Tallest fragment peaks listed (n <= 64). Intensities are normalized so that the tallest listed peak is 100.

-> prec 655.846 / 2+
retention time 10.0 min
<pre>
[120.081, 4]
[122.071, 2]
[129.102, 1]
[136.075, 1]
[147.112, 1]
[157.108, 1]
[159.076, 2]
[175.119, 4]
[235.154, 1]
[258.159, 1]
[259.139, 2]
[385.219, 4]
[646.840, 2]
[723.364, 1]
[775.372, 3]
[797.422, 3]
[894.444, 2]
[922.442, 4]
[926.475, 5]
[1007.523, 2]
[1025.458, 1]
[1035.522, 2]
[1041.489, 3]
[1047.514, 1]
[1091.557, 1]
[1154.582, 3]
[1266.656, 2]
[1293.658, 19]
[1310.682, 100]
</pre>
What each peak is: parent (1310.682), y_8 (926.475), y_1 (175.119), b_8 (922.442), b_3 (385.219), immonium F (120.081), b_7 (775.372), y_7 (797.422), y_9 (1041.489), y_10 (1154.582), a_9 (1007.523), b_9 (1035.522), a_8 (894.444), y_2-NH3 (259.139), parent-H2O^2 (646.840), y_2-H2O (258.159), y_1-H2O (157.108)
Sequence: RLDEGGFFLTR
Assignment confidence: high, 99%
Also possible: n/a
PTMs: none; Formula: C59H91N17O17; Monoisotopic mass: 1309.6779 Da; Matched intensity: 81%

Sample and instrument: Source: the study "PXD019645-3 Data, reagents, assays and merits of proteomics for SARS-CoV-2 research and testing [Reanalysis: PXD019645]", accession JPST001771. Conditions of this sample: material: cells. Cleavage enzyme: trypsin. The mass spectrometer used for acquisition was Orbitrap Fusion Lumos.